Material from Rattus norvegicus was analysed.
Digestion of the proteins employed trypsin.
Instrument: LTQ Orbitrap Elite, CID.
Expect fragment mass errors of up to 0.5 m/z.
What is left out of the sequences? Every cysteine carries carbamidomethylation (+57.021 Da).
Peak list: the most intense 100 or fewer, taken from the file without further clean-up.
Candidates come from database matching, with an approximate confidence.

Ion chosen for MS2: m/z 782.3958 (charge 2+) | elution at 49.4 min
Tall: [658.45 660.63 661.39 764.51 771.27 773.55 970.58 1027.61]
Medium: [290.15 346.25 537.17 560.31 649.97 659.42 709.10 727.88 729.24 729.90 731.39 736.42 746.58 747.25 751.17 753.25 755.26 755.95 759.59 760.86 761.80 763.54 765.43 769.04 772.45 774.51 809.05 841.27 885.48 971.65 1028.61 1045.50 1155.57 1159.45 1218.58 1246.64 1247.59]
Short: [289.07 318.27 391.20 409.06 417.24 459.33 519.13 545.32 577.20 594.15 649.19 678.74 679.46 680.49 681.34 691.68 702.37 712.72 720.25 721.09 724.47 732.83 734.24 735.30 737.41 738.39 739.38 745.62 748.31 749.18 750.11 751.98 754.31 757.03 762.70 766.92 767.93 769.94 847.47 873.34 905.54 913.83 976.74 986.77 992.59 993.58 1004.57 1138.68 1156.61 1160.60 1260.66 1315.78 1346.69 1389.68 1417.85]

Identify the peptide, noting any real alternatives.
1) FTCQGPVDVTIQAK 99%

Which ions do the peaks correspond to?
346.25 = y(3), 391.20 = b(3)-H2O, 409.06 = b(3), 459.33 = y(4), 519.13 = b(4)-H2O, 537.17 = b(4), 560.31 = y(5), 577.20 = b(5)-NH3, 594.15 = b(5), 658.45 = y(12)++, 709.10 = y(13)++, 773.55 = precursor-H2O++, 873.34 = y(8), 905.54 = b(8), 970.58 = y(9), 971.65 = y(9) isotope, 1004.57 = b(9), 1027.61 = y(10), 1028.61 = y(10) isotope, 1138.68 = y(11)-NH3, 1155.57 = y(11), 1156.61 = y(11) isotope, 1218.58 = b(11), 1315.78 = y(12), 1346.69 = b(12), 1389.68 = a(13), 1417.85 = b(13)

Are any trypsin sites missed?
Zero missed sites.

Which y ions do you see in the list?
y3, y4, y5, y8, y9, y10, y11, y12 and y13.

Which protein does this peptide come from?
Slit guidance ligand 2 (Slit2, A0A8I6A6K5), residues 909 to 922.

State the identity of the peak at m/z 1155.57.
Peak m/z 1155.57 -> y(11): the last 11 residues (QGPVDVTIQAK), charge 1+.